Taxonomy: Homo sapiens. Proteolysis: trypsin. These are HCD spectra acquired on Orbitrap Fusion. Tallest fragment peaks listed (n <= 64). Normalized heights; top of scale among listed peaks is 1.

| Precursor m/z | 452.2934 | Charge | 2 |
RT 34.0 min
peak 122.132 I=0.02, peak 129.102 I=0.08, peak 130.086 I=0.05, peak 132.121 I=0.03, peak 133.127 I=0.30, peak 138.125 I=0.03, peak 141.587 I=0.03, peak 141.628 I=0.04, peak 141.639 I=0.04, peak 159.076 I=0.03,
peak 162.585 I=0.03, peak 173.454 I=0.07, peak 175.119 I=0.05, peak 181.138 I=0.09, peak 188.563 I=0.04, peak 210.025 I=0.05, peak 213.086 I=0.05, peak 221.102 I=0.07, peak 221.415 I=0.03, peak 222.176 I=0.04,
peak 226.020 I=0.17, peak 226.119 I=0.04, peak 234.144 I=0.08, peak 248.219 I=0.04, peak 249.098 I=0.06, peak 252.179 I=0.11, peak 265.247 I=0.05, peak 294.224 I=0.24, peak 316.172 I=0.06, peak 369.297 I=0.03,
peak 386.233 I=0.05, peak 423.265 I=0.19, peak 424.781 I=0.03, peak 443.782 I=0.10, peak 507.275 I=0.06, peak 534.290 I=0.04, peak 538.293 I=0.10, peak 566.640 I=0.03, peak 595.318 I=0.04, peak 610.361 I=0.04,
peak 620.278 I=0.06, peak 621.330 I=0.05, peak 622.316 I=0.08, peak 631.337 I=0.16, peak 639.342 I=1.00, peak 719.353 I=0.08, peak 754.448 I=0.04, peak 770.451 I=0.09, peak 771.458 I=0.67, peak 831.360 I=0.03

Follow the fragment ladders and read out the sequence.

The precursor is at m/z 452.2934, its charge is 2+, and its neutral mass is 902.572 Da.

In the y series, reading runs from the C-terminus and begins at water plus a proton (19.018):
y1 181.138: +162.120 = R(+6.02)
y2 294.224: +113.086 = L/I
y3 423.265: +129.041 = E
y4 538.293: +115.028 = D
y5 639.342: +101.049 = T
y6 771.458: +132.116 = K(+4.03)
Last y ion to MH+: 132.12 = K(+4.03)

The b series is read from the N-terminus and starts from a proton (1.007):
b ion 265.247: +264.240 = a gap of unknown composition
b ion 610.361: +345.114 = a gap of unknown composition
Interval from the last b ion to the full peptide (MH+ less H2O): 275.21 = a gap of unknown composition

Sequence matched: K(+4.03)K(+4.03)TDELR(+6.02) (theoretical mass 902.573 Da). The ladders do not distinguish L from I.

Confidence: very strong, 99%
Assigned peaks: 181.14 (y1), 248.22 (b2-NH3), 265.25 (b2), 294.22 (y2), 386.23 (y6²⁺), 423.27 (y3), 443.78 (parent-NH3²⁺), 538.29 (y4), 610.36 (b5), 621.33 (y5-H2O), 622.32 (y5-NH3), 639.34 (y5), 771.46 (y6)